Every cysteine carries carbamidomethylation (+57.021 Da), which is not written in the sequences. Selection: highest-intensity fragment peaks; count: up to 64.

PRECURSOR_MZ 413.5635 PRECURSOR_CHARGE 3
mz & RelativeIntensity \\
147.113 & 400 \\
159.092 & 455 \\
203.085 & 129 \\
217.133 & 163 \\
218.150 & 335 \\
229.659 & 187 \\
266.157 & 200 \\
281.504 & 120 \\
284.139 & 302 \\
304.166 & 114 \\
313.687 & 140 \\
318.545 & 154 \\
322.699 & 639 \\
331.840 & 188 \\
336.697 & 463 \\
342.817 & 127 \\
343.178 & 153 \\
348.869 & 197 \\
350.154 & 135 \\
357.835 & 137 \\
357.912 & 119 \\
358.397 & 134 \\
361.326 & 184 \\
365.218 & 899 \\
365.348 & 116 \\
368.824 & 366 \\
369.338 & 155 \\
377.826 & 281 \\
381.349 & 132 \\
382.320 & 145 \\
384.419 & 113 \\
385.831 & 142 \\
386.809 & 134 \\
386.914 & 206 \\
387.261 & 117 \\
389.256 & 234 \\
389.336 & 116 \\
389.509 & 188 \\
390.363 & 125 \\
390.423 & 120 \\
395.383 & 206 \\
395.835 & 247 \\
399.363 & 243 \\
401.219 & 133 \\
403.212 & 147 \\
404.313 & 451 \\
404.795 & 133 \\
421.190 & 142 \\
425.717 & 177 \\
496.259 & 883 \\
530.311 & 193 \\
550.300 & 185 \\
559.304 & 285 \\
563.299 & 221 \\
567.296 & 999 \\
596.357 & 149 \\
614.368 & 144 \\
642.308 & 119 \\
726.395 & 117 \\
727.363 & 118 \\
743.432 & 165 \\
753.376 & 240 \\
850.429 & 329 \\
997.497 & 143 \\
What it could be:
* LKFPWAMFAK (confident, 99%)
Calculated monoisotopic mass: 1237.6682 Da
Error: +0.4 ppm
Intensity explained: 46%
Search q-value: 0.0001
From protein: DNA topoisomerase I (TGME49_234360, S8F040)
Location: 876-885
Protein's organism: Toxoplasma gondii
Stretches of unproven order: none
Peak annotations:
147.113  y(1)
218.150  y(2)
365.218  y(3)
496.259  y(4)
567.296  y(5)
753.376  y(6)
850.429  y(7)
425.717  y(7) 2+
997.497  y(8)
563.299  y(9) 2+
389.256  b(3)
336.697  b(5) 2+
726.395  b(6)-NH3
203.085  internal AM
284.139  internal PW
350.154  internal AMF
421.190  internal AMFA
559.304  internal KFPW
159.092  imm W

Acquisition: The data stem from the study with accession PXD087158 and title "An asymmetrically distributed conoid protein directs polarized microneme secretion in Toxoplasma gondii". Sample: Toxoplasma gondii ME49. Recorded for this sample: extract: streptavidin enrichment of biotinylated proteins, in-gel tryptic digest. The peptides result from digestion with trypsin.